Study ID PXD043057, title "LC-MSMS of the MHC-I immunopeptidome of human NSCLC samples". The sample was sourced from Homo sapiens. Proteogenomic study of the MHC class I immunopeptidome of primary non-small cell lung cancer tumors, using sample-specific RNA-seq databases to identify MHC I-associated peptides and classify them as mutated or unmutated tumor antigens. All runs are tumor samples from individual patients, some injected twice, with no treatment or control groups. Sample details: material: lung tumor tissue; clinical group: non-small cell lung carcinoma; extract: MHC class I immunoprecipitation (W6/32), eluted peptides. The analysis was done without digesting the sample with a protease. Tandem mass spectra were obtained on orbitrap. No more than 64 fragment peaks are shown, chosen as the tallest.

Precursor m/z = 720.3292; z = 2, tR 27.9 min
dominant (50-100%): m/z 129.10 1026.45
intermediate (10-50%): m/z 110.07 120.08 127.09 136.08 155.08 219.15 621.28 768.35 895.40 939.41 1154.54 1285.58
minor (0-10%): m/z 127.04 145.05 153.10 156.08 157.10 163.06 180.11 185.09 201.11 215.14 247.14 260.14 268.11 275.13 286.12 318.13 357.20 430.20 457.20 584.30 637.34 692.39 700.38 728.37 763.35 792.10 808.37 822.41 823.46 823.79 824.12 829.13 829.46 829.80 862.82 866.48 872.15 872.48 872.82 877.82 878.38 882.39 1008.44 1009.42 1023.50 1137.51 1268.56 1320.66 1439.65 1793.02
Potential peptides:
  GPMKSGNFGGSRNM	99%
Modifications: none; Molecular formula: C58H94N20O19S2; Theoretical neutral mass: 1438.6446 Da; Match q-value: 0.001; Protein match: Heterogeneous nuclear ribonucleoproteins A2/B1 (HNRNPA2B1, P22626); Position in protein: 314-327; Taxon: Homo sapiens; Observed mass: 1438.644 Da; Order not shown by the fragments: G1-P2, G9-M14
Identified fragments: imm. F 120.08 | a2 127.09 | b2 155.08 | int MK 260.14 | b3-H2O 268.11 | b3 286.12 | int PMK 357.20 | b9-NH3 2+ 430.20 | y6 621.28 | y7 768.35 | y8 882.39 | y9 939.41 | y10-H2O 1008.44 | y10-NH3 1009.42 | y10 1026.45 | y11-NH3 1137.51 | y11 1154.54 | y12-NH3 1268.56 | y12 1285.58 | parent 1439.65